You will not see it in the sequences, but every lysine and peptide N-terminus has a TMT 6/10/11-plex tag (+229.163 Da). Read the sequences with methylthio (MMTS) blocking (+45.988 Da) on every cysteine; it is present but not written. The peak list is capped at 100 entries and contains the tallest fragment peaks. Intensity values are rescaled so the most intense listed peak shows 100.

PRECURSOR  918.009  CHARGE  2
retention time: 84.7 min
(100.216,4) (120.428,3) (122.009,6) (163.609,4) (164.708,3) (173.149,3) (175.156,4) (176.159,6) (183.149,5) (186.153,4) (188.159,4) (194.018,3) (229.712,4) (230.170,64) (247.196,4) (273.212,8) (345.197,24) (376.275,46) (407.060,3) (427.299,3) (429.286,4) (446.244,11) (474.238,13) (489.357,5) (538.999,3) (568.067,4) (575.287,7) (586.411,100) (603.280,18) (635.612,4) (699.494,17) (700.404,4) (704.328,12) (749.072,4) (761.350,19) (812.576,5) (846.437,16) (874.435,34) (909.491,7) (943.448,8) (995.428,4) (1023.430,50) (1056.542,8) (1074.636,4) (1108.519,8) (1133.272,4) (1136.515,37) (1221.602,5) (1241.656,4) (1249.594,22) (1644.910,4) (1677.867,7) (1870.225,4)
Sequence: DEETGLCLLPLK (near certain)
Modifications: only the fixed ones
Elemental formula: C75[13C]8H141N15[15N]2O24S2
Calculated mass: 1833.9986 Da
Explained intensity: 78%
Backbone bonds with an ion: 11 of 11
Observed mass: 1834.003 Da
Interpreted peaks:
y1+ +K 376.275
y2+ +L 489.357
y3+ +P 586.411
y4+ +L 699.494
y5+ +L 812.576
b1+ +D 345.197
b2+ +E 474.238
b3+ +E 603.280
b4+ +T 704.328
b5+ +G 761.350
b6+ +L 874.435
b7+ +C 1023.430
b8+ +L 1136.515
b9+ +L 1249.594
a2+ 446.244
a3+ 575.287
a6+ 846.437
a8+ 1108.519
a9+ 1221.602
precursor-NH3++ 909.491
cleaved tag 230.170

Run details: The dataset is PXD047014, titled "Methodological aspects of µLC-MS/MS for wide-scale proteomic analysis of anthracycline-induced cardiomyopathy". Source organism: Oryctolagus cuniculus. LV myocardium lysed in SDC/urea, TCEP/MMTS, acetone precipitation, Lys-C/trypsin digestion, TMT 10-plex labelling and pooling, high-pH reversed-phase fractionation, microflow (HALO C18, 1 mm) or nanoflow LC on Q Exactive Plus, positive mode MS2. Experimental condition: strain: New Zealand White; material: left ventricular myocardium; tmt channels: daunorubicin-treated and saline control, 3 animals each. Proteins were proteolysed with trypsin. Fragmentation: HCD.